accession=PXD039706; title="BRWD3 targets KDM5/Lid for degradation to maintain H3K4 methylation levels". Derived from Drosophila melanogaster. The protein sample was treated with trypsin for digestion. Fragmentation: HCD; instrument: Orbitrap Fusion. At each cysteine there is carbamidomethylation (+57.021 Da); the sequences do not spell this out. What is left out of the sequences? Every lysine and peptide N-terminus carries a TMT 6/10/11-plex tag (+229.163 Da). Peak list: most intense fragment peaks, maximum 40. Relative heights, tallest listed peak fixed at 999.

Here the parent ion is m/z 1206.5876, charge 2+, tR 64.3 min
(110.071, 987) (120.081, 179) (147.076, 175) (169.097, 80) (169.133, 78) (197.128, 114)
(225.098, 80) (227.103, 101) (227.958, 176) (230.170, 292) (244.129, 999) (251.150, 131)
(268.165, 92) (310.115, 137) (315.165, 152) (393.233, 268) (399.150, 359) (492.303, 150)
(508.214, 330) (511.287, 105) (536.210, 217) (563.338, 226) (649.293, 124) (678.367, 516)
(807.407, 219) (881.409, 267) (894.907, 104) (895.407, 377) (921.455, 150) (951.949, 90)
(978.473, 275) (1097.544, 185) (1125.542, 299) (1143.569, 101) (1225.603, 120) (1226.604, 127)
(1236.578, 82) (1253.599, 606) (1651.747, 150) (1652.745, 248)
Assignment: YVADENGFQPEGDHLPVAPQ (0.99)
Modifications: only the fixed ones | Precursor mass error: +0.4 ppm | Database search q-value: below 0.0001 | Precursor neutral mass: 2411.161 Da | Order not fixed by the main ion series: P10-D13, P16-V17
Annotated peaks:
H immonium	110.071
F immonium	120.081
y1	147.076
int AP	169.097
int PV-CO	169.133
int PV	197.128
y2-NH3	227.103
whole tag	230.170
y2	244.129
int HL	251.150
int PVA	268.165
int GDH	310.115
y3	315.165
b1	393.233
int PEGD	399.150
b2	492.303
y5	511.287
int PEGDH	536.210
b3	563.338
int PEGDHL	649.293
b4	678.367
b5	807.407
b14++	894.907
b6	921.455
b7	978.473
a8	1097.544
b8	1125.542
a9	1225.603
a9 M+1	1226.604
b9-NH3	1236.578
b9	1253.599
b13	1651.747
b13 M+1	1652.745